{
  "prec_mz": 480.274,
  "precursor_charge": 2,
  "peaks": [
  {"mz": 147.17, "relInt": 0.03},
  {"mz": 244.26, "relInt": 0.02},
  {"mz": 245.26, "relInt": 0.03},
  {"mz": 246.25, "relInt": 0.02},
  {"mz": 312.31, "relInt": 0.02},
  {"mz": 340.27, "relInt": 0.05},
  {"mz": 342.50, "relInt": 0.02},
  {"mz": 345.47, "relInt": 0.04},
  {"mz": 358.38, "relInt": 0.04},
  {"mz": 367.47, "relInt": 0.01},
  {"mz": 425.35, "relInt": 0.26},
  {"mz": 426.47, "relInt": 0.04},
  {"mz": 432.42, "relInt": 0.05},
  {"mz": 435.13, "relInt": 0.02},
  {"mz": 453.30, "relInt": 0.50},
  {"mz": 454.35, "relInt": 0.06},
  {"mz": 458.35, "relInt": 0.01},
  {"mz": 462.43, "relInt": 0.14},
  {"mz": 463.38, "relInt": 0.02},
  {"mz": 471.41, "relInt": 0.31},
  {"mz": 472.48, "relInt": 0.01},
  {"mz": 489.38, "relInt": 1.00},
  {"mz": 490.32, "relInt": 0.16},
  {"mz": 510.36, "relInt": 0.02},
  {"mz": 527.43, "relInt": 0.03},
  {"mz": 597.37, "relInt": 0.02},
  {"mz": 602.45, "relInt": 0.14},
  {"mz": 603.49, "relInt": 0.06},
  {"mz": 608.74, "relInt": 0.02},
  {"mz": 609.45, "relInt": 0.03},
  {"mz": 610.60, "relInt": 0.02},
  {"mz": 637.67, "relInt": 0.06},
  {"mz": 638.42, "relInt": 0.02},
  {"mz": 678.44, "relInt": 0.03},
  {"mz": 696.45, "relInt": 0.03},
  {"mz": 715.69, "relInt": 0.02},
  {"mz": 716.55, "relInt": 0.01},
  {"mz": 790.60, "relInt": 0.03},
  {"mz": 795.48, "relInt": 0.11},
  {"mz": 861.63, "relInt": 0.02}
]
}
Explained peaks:
y1 147.17
y3 345.47
y4 432.42
y5 489.38
y6 602.45
y7 715.69
b2 245.26
b3-H2O 340.27
b4-H2O 453.30
b5-H2O 510.36
b6-H2O 597.37
b7-H2O 696.45
b8-H2O 795.48
b4-H2O iso1 454.35
y5 iso1 490.32
y6 iso1 603.49
y7 iso1 716.55
Ranking: {"EDLIGSVVK": "99%"}
Chemical formula: C42H74N10O15; Share of listed intensity explained: 66%; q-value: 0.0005; Observed mass: 958.533 Da; Order not fixed by the main ion series: E1-D2

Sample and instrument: The study's record names Bathymodiolus thermophilus and Bathymodiolus azoricus. The sample: material: gill tissue. Proteins were proteolysed with trypsin. The fragment scans are low resolution (about ±0.5 m/z).